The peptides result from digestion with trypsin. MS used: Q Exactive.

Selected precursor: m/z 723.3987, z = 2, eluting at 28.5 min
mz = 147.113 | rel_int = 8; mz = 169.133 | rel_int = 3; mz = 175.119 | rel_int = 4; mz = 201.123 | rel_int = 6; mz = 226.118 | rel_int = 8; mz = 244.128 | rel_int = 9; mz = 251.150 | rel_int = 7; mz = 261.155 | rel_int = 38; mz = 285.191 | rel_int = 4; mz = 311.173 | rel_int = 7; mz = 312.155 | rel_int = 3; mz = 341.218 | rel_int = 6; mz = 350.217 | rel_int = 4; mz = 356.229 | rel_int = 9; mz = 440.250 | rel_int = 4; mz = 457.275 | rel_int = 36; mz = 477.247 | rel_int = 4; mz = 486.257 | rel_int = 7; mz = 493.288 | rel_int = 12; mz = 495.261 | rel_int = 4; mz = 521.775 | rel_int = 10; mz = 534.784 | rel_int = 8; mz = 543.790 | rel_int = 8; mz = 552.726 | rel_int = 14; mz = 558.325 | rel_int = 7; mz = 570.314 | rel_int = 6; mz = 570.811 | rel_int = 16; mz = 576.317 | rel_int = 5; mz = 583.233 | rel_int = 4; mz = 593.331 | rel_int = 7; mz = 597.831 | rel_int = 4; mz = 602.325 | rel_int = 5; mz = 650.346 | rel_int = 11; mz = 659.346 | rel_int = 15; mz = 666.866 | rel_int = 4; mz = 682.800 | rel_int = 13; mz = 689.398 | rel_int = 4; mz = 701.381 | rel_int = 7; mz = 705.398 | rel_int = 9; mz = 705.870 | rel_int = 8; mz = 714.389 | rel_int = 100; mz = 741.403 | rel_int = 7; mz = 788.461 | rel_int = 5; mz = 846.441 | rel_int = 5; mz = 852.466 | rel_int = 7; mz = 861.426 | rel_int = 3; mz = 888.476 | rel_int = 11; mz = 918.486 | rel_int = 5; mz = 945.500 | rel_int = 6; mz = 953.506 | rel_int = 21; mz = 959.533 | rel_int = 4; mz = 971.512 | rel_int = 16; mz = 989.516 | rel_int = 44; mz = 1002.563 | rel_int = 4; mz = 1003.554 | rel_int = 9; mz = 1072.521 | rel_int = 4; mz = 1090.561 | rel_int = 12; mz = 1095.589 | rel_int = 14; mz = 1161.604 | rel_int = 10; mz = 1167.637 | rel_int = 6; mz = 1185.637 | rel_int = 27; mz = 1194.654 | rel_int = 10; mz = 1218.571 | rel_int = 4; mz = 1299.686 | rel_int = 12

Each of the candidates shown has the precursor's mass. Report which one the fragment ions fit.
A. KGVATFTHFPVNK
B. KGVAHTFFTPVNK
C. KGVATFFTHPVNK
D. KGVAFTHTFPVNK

Select B (KGVAHTFFTPVNK).

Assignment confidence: 99%
Matched peaks:
| m/z | ion |
|---|---|
| 147.113 | y1 |
| 261.155 | y2 |
| 457.275 | y4 |
| 558.325 | y5 |
| 705.398 | y6 |
| 852.466 | y7 |
| 953.506 | y8 |
| 1090.561 | y9 |
| 1161.604 | y10 |
| 659.346 | y12^2+ |
| 285.191 | b3 |
| 356.229 | b4 |
| 493.288 | b5 |
| 741.403 | b7 |
| 888.476 | b8 |
| 989.516 | b9 |
| 495.261 | b9^2+ |
| 543.790 | b10^2+ |
| 1185.637 | b11 |
| 593.331 | b11^2+ |
| 1299.686 | b12 |
| 650.346 | b12^2+ |
| 244.128 | y2-17 |
| 440.250 | y4-17 |
| 576.317 | b6-18 |
| 971.512 | b9-18 |
| 486.257 | b9-18^2+ |
| 534.784 | b10-18^2+ |
| 1167.637 | b11-18 |
| 714.389 | precursor-18^2+ |
| 311.173 | PVN internal |